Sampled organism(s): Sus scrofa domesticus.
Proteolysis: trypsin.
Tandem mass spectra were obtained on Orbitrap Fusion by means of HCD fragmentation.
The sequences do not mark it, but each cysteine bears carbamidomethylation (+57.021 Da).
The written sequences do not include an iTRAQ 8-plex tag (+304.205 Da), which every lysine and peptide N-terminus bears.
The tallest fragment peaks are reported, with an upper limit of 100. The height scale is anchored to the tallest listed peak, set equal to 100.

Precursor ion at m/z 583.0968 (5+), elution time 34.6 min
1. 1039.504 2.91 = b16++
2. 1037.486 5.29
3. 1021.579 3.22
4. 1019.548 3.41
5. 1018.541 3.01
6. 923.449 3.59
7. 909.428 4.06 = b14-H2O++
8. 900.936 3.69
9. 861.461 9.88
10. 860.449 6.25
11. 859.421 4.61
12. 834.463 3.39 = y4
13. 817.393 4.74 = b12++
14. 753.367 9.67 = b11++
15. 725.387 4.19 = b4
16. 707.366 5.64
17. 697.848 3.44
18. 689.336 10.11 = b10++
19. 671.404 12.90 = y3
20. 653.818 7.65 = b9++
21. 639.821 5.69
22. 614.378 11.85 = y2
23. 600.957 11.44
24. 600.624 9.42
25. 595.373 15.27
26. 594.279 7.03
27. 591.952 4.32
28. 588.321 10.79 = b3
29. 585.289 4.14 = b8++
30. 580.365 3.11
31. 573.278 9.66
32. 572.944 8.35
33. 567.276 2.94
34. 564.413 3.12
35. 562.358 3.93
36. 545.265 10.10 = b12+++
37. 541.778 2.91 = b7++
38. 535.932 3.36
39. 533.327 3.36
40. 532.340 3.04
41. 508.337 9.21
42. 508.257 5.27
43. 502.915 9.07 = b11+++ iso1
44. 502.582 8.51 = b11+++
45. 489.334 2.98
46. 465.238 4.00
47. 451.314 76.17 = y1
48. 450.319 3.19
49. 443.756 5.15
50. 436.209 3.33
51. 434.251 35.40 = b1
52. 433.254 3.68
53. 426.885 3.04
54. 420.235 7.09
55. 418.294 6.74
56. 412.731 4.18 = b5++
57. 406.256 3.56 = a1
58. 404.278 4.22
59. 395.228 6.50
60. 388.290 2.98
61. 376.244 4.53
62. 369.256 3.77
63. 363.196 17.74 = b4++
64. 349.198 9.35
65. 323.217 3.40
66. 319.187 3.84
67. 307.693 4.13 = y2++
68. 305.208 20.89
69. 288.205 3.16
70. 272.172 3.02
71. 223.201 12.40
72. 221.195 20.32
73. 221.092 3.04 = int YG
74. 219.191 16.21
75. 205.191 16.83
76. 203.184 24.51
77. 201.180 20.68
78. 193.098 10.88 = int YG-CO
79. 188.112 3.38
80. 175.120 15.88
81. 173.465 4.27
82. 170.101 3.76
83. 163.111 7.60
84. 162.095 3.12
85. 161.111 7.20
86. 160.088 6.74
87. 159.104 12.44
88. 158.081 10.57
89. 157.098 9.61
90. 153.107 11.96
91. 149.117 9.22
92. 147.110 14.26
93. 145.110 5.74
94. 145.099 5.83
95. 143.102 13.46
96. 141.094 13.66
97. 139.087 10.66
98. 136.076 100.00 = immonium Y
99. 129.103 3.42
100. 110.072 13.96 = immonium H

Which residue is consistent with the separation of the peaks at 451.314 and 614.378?
The interval measures 163.064 and matches tyrosine (Y), residue mass 163.063.

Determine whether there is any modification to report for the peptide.
The answer is no.

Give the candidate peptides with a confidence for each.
{"EPGHVEESHAQQTTLEYGYK": "99%"}